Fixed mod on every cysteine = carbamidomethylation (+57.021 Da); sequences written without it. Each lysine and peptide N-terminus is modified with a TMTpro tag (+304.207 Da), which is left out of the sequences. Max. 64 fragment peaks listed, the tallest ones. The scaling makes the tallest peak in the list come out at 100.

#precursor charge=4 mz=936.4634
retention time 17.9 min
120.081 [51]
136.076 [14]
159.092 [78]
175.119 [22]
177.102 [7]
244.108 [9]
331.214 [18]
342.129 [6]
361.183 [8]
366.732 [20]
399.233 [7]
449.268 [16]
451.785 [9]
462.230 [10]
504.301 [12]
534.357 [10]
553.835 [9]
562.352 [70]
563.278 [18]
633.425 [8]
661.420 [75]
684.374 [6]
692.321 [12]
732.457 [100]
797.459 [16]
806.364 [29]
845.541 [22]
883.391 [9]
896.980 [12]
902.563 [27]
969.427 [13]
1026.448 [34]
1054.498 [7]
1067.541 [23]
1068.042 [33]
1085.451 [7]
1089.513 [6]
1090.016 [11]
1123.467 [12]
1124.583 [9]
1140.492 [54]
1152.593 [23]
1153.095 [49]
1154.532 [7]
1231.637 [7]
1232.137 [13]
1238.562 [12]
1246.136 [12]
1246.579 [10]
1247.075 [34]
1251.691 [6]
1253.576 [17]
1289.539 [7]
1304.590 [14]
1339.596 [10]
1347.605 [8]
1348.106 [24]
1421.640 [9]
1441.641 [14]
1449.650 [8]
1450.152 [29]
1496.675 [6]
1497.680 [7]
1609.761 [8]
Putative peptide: GSLVALGFSDGQEARPEDIGWLNGYNETTGER
Estimated confidence: 0.99
Mods: only the fixed ones | Molecular formula: C156[13C]7H249N43[15N]2O56 | Precursor mass error: +1.3 ppm | Explained intensity: 77% | Organism: Mus musculus | Observed mass: 3741.824 Da
Peaks accounted for:
120.081 [51] "imm. F"
136.076 [14] "imm. Y"
159.092 [78] "imm. W"
175.119 [22] "y1"
177.102 [7] "none"
244.108 [9] "internal-GW"
331.214 [18] "none"
342.129 [6] "internal-PED"
361.183 [8] "y3"
366.732 [20] "none"
399.233 [7] "none"
449.268 [16] "b2"
451.785 [9] "none"
462.230 [10] "y4"
504.301 [12] "none"
534.357 [10] "a3"
553.835 [9] "none"
562.352 [70] "b3"
563.278 [18] "y5"
633.425 [8] "a4"
661.420 [75] "b4"
684.374 [6] "none"
692.321 [12] "y6"
732.457 [100] "b5"
797.459 [16] "none"
806.364 [29] "y7"
845.541 [22] "b6"
883.391 [9] "none"
896.980 [12] "b15++"
902.563 [27] "b7"
969.427 [13] "y8"
1026.448 [34] "y9"
1054.498 [7] "none"
1067.541 [23] "b18++"
1068.042 [33] "b18++ 13C"
1085.451 [7] "none"
1089.513 [6] "y19++"
1090.016 [11] "y19++ 13C"
1123.467 [12] "y10-NH3"
1124.583 [9] "none"
1140.492 [54] "y10"
1152.593 [23] "b20++"
1153.095 [49] "b20++ 13C"
1154.532 [7] "none"
1231.637 [7] "none"
1232.137 [13] "none"
1238.562 [12] "none"
1246.136 [12] "none"
1246.579 [10] "y22++"
1247.075 [34] "none"
1251.691 [6] "b10"
1253.576 [17] "y11"
1289.539 [7] "none"
1304.590 [14] "none"
1339.596 [10] "none"
1347.605 [8] "y24++"
1348.106 [24] "y24++ 13C"
1421.640 [9] "y12-H2O"
1441.641 [14] "none"
1449.650 [8] "y26++"
1450.152 [29] "none"
1496.675 [6] "y13"
1497.680 [7] "y27-NH3++"
1609.761 [8] "y14"

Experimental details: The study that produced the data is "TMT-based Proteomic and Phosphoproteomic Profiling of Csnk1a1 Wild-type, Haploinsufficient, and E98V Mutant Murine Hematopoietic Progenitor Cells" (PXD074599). The sample was sourced from Mus musculus. Conditions of this sample: material: hematopoietic progenitor cells; extract: total proteome; mixed genotypes: Csnk1a1 wild type, heterozygous floxed, haploinsufficient, E98V mutant; fraction: 28. Protein digestion was performed with trypsin. Instrument: Orbitrap Exploris 480 (fragmentation by HCD).